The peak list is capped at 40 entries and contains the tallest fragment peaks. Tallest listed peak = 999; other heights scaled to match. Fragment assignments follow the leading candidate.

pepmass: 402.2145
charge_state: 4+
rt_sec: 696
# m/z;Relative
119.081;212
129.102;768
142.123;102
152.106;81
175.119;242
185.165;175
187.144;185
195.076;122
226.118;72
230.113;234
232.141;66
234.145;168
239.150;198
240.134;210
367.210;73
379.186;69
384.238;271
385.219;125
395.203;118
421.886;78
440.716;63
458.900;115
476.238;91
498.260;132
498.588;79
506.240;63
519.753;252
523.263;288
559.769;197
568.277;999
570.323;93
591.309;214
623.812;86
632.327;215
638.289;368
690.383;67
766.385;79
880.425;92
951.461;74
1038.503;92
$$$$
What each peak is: 175.12 [y1 +R] | 232.14 [y2 +G] | 395.20 [y3 +Y] | 523.26 [y4 +Q] | 638.29 [y5 +D] | 766.39 [y6 +K] | 880.43 [y7 +N] | 440.72 [y7(2+)] | 951.46 [y8 +A] | 476.24 [y8(2+)] | 1038.50 [y9 +S] | 519.75 [y9(2+)] | 568.28 [y10(2+) +P] | 379.19 [y10(3+)] | 632.33 [y11(2+) +K] | 421.89 [y11(3+)] | 498.26 [y13(3+) +TQ] | 458.90 [b12(3+)] | 506.24 [y4-NH3] | 559.77 [y10-NH3(2+)] | 623.81 [y11-NH3(2+)] | 187.14 [a2] | 230.11 [int(TQ)]
Best hit: LTQKPSANKDQYGR
Certainty: 0.99
Close rivals: -
Monoisotopic mass: 1604.8271 Da
Bonds covered: 12 of 13
Residues the ladder does not order: T2-Q3

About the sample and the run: The sample material stems from Maribacter sp. MAR_2009_72. Sample details: strain: MAR_2009_72 (DSM 29384); material: cells; medium: HaHa_100V with 0.3 g/L casamino acids; treatment: galactose; dose: 2 g/L; time: harvest at OD600 0.25. The protease here was trypsin. Measured on Q Exactive HF (HCD).